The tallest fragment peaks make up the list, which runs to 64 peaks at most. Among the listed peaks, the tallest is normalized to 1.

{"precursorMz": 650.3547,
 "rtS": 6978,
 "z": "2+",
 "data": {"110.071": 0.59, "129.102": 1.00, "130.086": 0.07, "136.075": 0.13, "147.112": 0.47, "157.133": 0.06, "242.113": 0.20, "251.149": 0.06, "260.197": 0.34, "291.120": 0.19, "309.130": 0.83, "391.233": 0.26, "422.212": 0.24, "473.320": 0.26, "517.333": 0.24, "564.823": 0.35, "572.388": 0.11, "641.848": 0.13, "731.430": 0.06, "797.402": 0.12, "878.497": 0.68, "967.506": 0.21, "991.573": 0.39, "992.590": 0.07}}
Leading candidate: NGHLFVDTGVIK, 0.75; alternatively NGHLFVDTGVLK, 0.25
These differ only by I and L, which have the same mass.
Observed mass: 1298.695 Da
Identified fragments for the first candidate:
| m/z | ion |
|---|---|
| 147.112 | y_1 |
| 260.197 | y_2 |
| 517.333 | y_5 |
| 731.430 | y_7 |
| 878.497 | y_8 |
| 991.573 | y_9 |
| 564.823 | y_10(2+) |
| 309.130 | b_3 |
| 422.212 | b_4 |
| 129.102 | y_1-18 |
| 130.086 | y_1-17 |
| 291.120 | b_3-18 |
| 641.848 | p-17(2+) |
| 251.149 | int. HL |
| 110.071 | Imm-H |

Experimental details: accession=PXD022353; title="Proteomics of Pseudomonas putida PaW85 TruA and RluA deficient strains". The origin of the sample is Pseudomonas putida KT2440. Conditions of this sample: strain: PaW85 (KT2440 isogenic); material: whole cells; genotype: rluA deletion; medium: M9 glucose + casamino acids; time: mid-log phase. Proteolysis was carried out with trypsin. Instrument used: LTQ Orbitrap XL.